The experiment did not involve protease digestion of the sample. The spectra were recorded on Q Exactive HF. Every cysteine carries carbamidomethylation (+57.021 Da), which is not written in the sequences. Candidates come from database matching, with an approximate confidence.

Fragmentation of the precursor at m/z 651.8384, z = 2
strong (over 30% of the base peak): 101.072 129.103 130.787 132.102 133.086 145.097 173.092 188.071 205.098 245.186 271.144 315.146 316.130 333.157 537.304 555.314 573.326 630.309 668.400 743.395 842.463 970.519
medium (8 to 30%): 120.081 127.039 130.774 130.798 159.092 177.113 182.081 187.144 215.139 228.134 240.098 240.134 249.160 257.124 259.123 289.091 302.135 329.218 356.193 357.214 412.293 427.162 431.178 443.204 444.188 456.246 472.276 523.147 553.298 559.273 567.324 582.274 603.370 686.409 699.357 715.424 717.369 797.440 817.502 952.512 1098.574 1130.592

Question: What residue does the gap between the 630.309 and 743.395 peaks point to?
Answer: The spacing of 113.086 matches leucine or isoleucine (L/I), whose residue mass is 113.084.

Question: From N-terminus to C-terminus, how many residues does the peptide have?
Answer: It contains 11 residues.

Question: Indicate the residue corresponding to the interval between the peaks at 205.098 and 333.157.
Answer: The gap comes to 128.059. The residue that fits is glutamine (Q), residue mass 128.059.

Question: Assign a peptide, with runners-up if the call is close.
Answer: TAEEKAIVQQW
P(correct): 0.99
Runners-up: n/a

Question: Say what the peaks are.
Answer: {"205.098": "y_1", "333.157": "y_2", "1130.592": "y_9", "173.092": "b_2", "302.135": "b_3", "431.178": "b_4", "559.273": "b_5", "630.309": "b_6", "743.395": "b_7", "842.463": "b_8", "970.519": "b_9", "1098.574": "b_10", "315.146": "y_2-H2O", "316.130": "y_2-NH3", "443.204": "y_3-H2O", "444.188": "y_3-NH3", "952.512": "b_9-H2O", "145.097": "a_2", "356.193": "int VQQ", "412.293": "int KAIV", "101.072": "immonium Q", "159.092": "immonium W"}

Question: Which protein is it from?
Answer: Eukaryotic translation elongation factor 1 epsilon-1 (EEF1E1, O43324), residues 64 to 74.

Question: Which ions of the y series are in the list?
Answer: y1, y2 and y9.

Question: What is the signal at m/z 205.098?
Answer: The ion y_1 accounts for m/z 205.098: the last residue (W), charge 1+.